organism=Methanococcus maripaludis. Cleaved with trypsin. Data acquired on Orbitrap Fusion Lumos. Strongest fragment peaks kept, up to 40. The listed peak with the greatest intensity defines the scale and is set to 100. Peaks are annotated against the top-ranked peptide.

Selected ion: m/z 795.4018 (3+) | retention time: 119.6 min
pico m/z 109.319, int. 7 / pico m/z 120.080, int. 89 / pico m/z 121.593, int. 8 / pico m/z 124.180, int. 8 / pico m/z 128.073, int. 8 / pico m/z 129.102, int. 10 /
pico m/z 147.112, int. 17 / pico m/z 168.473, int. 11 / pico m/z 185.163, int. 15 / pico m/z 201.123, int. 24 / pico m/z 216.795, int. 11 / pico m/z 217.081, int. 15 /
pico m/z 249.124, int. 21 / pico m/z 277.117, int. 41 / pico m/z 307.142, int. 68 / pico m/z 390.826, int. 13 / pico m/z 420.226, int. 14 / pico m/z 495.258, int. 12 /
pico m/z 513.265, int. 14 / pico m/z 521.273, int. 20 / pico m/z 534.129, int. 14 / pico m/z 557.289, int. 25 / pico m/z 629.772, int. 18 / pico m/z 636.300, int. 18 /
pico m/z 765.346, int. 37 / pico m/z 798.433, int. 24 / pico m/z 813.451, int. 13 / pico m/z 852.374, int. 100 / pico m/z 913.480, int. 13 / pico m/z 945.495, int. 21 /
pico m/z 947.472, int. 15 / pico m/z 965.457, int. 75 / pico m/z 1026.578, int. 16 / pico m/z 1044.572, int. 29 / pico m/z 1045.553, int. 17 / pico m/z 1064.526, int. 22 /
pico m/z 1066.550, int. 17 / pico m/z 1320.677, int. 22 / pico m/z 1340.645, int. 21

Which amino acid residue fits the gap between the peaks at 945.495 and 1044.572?
The step is 99.077; valine (V) has residue mass 99.068 and matches it.

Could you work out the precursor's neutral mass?
2383.184 Da, i.e. (m/z − 1.00728) × 3.

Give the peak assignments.
imm(F) = 120.08 | y1-H2O = 129.10 | y1 = 147.11 | b2 = 201.12 | internal SE = 217.08 | internal FE-CO = 249.12 | internal FE = 277.12 | y2 = 307.14 | y3 = 420.23 | y4 = 521.27 | b5 = 557.29 | y5 = 636.30 | y6 = 765.35 | b7 = 798.43 | y7 = 852.37 | b8 = 945.50 | y8 = 965.46 | b9 = 1044.57 | y9 = 1064.53 | b11 = 1320.68 | y11 = 1340.65

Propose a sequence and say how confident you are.
1) ISLDQLQFVFEVISEDTIC(cam)K, very strong

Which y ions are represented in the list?
y1, y2, y3, y4, y5, y6, y7, y8, y9 and y11.

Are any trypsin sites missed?
Missed cleavages: none.

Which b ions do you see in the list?
b2, b5, b7, b8, b9 and b11.